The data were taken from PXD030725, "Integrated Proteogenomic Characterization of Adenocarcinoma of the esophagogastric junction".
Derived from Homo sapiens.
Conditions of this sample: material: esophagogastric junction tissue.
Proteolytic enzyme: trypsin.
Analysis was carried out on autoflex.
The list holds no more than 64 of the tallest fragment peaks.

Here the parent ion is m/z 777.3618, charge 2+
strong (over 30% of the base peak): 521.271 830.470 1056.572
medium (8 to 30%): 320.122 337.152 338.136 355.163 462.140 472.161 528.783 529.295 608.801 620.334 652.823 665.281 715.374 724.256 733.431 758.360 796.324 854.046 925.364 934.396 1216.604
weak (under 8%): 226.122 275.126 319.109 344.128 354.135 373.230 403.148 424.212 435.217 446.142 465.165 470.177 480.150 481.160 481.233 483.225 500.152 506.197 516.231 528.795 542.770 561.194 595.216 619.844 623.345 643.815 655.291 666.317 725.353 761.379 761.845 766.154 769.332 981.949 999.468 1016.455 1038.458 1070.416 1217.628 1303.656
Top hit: YSSC[Carbamidomethyl]PEPIVPGGYK - 0.99
Formula: C70H104N16O22S; Calculated monoisotopic mass: 1552.7232 Da; Mass error: -9.1 ppm; Explained intensity: 52%; Bonds covered: 9 of 13; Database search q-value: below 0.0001; Organism: Homo sapiens; Residues whose order the peaks leave open: Y1-S2, G11-K14
Peak identities:
| m/z | ion |
|---|---|
| 320.12 | b3-H2O |
| 338.14 | b3 |
| 424.21 | y4 |
| 480.15 | b4-H2O |
| 521.27 | y5 |
| 528.80 | y10++ |
| 595.22 | b5 |
| 608.80 | y11++ |
| 620.33 | y6 |
| 643.82 | y12-NH3++ |
| 724.26 | b6 |
| 733.43 | y7 |
| 830.47 | y8 |
| 934.40 | b8 |
| 1056.57 | y10 |
| 1216.60 | y11 |
| 1303.66 | y12 |